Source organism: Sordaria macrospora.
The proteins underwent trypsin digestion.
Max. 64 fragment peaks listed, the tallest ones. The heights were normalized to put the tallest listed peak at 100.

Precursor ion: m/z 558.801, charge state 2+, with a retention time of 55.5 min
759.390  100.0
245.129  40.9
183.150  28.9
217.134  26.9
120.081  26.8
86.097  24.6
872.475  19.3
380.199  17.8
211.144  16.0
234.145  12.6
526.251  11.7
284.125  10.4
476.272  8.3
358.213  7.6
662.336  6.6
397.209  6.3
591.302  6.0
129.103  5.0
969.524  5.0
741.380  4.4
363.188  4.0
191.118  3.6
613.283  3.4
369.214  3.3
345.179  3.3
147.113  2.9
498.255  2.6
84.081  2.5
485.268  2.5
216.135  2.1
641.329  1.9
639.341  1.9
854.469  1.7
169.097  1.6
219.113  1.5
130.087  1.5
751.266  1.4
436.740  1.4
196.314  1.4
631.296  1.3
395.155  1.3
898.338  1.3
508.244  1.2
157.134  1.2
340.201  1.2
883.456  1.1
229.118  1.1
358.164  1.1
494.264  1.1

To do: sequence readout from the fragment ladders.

Precursor (2+) at m/z 558.801: neutral mass 1115.587 Da.

Stepping through the y ions from the C-terminus, beginning from water plus a proton (19.018):
y1 147.113: +128.095 = K
y2 234.145: +87.032 = S
y3 363.188: +129.043 = E
y4 476.272: +113.084 = L/I
y5 591.302: +115.030 = D
y6 662.336: +71.034 = A
y7 759.390: +97.054 = P
y8 872.475: +113.085 = L/I
y9 969.524: +97.049 = P
Gap from the last y ion to MH+: 147.07 = F

b ions: N-terminus first, starting mass one proton (1.007):
b2 245.129: +244.122 = a gap consistent with F + P, or L/I + M
b3 358.213: +113.084 = L/I
b? 641.329: +283.116 = a gap consistent with P + W
b? 883.456: +242.127 = a gap consistent with E + L/I, or K + N
From the last b ion up to MH+ less water: 215.13 = a gap consistent with K + S

The spectrum is assigned to FPLPADLESK, calculated mass 1115.586 Da. The steps do not tell L from I, so the letters chosen there are not shown by the ladders.

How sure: 99%
Interpreted peaks: 84.081 = imm K-NH3 | 86.097 = imm L/I | 120.081 = imm F | 129.103 = y1-H2O | 130.087 = y1-NH3 | 147.113 = y1 | 169.097 = internal PA | 183.150 = internal PL-CO | 211.144 = internal PL | 216.135 = y2-H2O | 217.134 = a2 | 229.118 = internal DL | 234.145 = y2 | 245.129 = b2 | 284.125 = internal PAD | 340.201 = b3-H2O | 345.179 = y3-H2O | 358.164 = internal DLE | 358.213 = b3 | 363.188 = y3 | 380.199 = y7^2+ | 397.209 = internal LPAD | 436.740 = y8^2+ | 476.272 = y4 | 485.268 = y9^2+ | 494.264 = internal PLPAD | 526.251 = internal PADLE | 591.302 = y5 | 613.283 = internal PADLES | 641.329 = b6 | 662.336 = y6 | 741.380 = y7-H2O | 759.390 = y7 | 854.469 = y8-H2O | 872.475 = y8 | 883.456 = b8 | 969.524 = y9